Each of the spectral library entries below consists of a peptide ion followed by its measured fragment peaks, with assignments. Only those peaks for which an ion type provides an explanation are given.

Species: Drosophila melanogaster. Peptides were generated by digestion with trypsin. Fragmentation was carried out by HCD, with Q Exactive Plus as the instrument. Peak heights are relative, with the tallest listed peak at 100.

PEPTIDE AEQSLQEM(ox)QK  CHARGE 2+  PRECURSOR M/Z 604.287
84.045,42.9 immonium E-H2O
84.082,10.2 immonium K-NH3
86.097,34.2 immonium L/I
101.072,98.6 immonium Q
102.056,16.8 immonium E
129.103,23.8 y(1)-H2O
130.087,10.2 y(1)-NH3
147.113,27.8 y(1)
173.092,100.0 a(2)
201.087,99.3 b(2)
216.098,18.5 internal QS
240.099,12.7 internal EQ-H2O
257.161,6.3 y(2)-H2O
258.109,16.2 internal EQ
258.145,12.3 y(2)-NH3
275.172,14.9 y(2)
329.146,33.1 b(3)
329.182,10.9 internal QSL
340.159,6.2 y(5)^2+
398.169,14.7 b(4)-H2O
416.178,21.0 b(4)
422.207,33.3 y(3)
440.214,9.7 y(7)^2+
487.252,6.9 y(4)-CH4SO
495.240,72.7 y(8)-H2O^2+
501.269,5.7 a(5)
504.246,20.6 y(8)^2+
511.251,10.0 b(5)-H2O
529.264,10.1 b(5)
533.239,9.0 y(4)-H2O
551.250,59.4 y(4)
572.284,8.0 p-CH4SO^2+
615.309,15.7 y(5)-CH4SO
661.298,10.2 y(5)-H2O
662.281,27.1 y(5)-NH3
679.309,61.7 y(5)
728.395,7.9 y(6)-CH4SO
792.393,38.4 y(6)
815.427,30.4 y(7)-CH4SO
879.425,99.3 y(7)
943.487,6.9 y(8)-CH4SO
990.458,32.4 y(8)-NH3
1007.486,34.0 y(8)
Estimated probability: 0.99